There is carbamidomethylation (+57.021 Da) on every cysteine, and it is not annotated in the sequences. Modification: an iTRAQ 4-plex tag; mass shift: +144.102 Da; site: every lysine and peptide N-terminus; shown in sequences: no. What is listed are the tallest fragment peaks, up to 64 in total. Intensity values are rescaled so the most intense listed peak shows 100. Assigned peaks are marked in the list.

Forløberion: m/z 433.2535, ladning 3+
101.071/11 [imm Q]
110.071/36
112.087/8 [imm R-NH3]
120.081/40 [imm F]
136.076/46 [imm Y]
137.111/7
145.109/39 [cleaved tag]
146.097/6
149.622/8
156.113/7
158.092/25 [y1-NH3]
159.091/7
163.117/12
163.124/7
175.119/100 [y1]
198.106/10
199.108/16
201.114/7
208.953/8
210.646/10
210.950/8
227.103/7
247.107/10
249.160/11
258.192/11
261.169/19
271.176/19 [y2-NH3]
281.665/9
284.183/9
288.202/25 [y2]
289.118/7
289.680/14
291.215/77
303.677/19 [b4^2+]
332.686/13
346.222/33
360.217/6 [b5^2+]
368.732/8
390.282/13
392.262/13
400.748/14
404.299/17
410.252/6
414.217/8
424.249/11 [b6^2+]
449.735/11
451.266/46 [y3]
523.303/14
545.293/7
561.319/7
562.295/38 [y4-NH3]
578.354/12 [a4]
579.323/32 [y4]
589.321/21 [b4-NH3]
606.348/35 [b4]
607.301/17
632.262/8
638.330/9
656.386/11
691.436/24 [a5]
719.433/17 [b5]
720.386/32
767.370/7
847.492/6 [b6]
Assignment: RFTGLQYLR
Match confidence: almost certain, 99%
Mods: only the fixed ones | Calculated monoisotopic mass: 1296.7424 Da | Error: -2.9 ppm | Backbone bonds with an ion: 5 of 8 | Source protein: Lumican (Lum, P51885) | Residues: 227-235 | Taxon: Mus musculus | Observed mass: 1296.739 Da | Stretches of unproven order: R1-G4

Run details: Sample species: Mus musculus. Conditions of this sample: material: sperm; itraq mix: Cmtm4 knockout and wild type. The sample was digested using trypsin. The mass spectrometer used for acquisition was Q Exactive.